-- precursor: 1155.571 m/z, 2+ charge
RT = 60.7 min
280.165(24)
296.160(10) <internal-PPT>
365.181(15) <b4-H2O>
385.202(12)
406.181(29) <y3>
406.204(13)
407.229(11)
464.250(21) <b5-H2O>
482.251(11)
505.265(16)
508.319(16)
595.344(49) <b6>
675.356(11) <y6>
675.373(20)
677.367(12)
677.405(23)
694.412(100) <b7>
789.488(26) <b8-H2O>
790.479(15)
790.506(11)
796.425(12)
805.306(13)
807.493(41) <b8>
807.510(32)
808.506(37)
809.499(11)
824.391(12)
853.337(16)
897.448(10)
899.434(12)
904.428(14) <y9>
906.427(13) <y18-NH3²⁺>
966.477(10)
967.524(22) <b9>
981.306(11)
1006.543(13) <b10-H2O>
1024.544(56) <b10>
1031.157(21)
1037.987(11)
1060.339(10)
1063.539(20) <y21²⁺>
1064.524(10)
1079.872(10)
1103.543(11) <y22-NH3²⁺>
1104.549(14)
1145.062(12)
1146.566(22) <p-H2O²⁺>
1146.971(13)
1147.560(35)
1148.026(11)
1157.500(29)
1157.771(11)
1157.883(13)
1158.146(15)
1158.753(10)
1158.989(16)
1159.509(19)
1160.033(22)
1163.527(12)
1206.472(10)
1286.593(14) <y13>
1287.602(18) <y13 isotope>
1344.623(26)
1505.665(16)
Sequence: SPPTVLVIC[Carbamidomethyl]GPGNNGGDGLVC[Carbamidomethyl]AR
How sure: likely
Could also be: PSPTVLVIC[Carbamidomethyl]GPGNNGGDGLVC[Carbamidomethyl]AR (long shot)
The peaks leave doubt about the order of one residue pair.

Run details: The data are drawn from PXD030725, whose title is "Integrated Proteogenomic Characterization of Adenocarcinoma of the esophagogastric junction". Sample from Homo sapiens. The sample: material: esophagogastric junction tissue. The enzyme used for digestion was trypsin. Acquisition was done on autoflex.